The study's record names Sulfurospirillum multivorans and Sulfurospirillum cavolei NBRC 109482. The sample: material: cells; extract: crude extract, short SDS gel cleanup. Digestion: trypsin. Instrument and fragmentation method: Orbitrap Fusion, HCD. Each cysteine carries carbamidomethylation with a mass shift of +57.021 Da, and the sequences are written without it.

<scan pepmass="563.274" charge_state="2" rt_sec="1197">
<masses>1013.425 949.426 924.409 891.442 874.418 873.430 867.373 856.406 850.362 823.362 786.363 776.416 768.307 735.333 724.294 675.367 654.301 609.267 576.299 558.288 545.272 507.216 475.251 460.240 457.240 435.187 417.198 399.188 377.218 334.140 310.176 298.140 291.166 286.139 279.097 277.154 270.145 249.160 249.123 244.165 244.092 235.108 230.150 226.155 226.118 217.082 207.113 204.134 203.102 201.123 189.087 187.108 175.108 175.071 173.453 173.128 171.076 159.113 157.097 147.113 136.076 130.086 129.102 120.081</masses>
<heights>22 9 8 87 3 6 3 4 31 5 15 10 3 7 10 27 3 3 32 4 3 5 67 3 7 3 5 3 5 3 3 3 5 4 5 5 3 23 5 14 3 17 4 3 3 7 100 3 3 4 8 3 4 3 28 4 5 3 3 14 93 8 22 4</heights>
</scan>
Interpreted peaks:
m/z 147.113: y1
m/z 204.134: y2
m/z 291.166: y3
m/z 475.251: y5
m/z 576.299: y6
m/z 675.367: y7
m/z 776.416: y8
m/z 891.442: y9
m/z 235.108: b2
m/z 129.102: y1-H2O
m/z 130.086: y1-NH3
m/z 187.108: y2-NH3
m/z 457.240: y5-H2O
m/z 558.288: y6-H2O
m/z 873.430: y9-H2O
m/z 874.418: y9-NH3
m/z 207.113: a2
m/z 173.128: internal TV-CO
m/z 175.071: internal SS
m/z 189.087: internal N(deam)T-CO
m/z 201.123: internal TV
m/z 217.082: internal N(deam)T
m/z 279.097: internal YN(deam)
m/z 286.139: internal TPS
m/z 417.198: internal N(deam)TVT
m/z 136.076: immonium Y
Leading candidate: AYN(deam)TVTPSSGK (confidence 99%)
Chemical formula: C48H76N12O19
Theoretical neutral mass: 1124.5350 Da
Bonds covered: 8 of 10
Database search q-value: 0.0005
From protein: Transcription termination factor Rho (rho, A0AA86AJW6)
Taxon: Sulfurospirillum multivorans
Measured neutral mass: 1124.533 Da
Order taken from the database: A1-Y2, P7-S8